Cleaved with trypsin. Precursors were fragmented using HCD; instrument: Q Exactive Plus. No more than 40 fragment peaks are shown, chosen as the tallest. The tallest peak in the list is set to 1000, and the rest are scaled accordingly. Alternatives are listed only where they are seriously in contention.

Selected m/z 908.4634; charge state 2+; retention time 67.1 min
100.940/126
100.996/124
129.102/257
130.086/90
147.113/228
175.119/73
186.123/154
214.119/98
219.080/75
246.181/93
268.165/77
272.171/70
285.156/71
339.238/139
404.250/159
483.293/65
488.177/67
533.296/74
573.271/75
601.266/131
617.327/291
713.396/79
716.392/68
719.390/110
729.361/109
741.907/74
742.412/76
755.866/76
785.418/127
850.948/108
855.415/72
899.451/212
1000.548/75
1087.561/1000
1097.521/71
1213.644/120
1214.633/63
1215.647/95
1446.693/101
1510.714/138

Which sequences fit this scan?
DMSGPLKPGVDSVEGTVK
Posterior probability: 0.99
Lower-ranked matches: none close

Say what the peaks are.
129.102 = y1-H2O, 130.086 = y1-NH3, 147.113 = y1, 219.080 = a2, 246.181 = y2, 268.165 = int GPL, 339.238 = int PLK, 404.250 = y4, 488.177 = b5, 533.296 = y5, 573.271 = a6, 601.266 = b6, 713.396 = y14++, 719.390 = y7, 729.361 = b7, 741.907 = y15++, 742.412 = y15++ 13C, 785.418 = y16++, 850.948 = y17++, 899.451 = parent-H2O++, 1087.561 = y11, 1097.521 = b11, 1215.647 = y12

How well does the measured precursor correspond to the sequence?
We calculate m/z 908.4615, so the error is +2.1 ppm.

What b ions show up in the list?
b5, b6, b7 and b11.